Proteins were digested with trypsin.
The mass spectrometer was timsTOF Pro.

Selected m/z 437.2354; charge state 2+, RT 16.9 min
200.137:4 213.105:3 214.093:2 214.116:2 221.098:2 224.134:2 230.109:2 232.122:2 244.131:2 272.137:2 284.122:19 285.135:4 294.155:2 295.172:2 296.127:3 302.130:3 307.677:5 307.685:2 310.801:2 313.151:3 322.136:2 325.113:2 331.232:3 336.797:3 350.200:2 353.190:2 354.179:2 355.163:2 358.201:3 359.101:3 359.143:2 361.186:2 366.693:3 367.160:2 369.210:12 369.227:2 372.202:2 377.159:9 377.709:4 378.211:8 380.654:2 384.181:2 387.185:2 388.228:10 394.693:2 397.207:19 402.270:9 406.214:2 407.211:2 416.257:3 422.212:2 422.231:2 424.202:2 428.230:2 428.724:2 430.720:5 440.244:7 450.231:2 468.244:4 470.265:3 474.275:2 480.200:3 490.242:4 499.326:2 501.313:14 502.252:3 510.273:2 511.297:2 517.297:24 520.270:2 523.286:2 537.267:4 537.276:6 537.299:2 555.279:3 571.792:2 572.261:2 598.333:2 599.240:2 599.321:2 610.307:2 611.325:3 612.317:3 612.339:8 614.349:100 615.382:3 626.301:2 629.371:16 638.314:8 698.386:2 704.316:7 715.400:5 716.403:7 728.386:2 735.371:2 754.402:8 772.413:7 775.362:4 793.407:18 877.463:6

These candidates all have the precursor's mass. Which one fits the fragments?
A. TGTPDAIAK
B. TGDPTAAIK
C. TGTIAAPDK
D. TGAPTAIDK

Option A: TGTPDAIAK. b and y ions matched in the spectrum: 8 for A, 5 for B, 6 for C and 5 for D.

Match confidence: 99%
Identified fragments:
- y2-H2O, 200.14
- int PDA, 284.12
- y6^2, 307.68
- y3, 331.23
- y7^2, 358.20
- y8-H2O^2, 377.71
- int PDAI, 397.21
- y4, 402.27
- prec-H2O^2, 428.23
- prec-NH3^2, 428.72
- int PDAIA, 468.24
- y5, 517.30
- y6, 614.35
- b7-H2O, 638.31
- y7, 715.40
- y8-H2O, 754.40
- y8, 772.41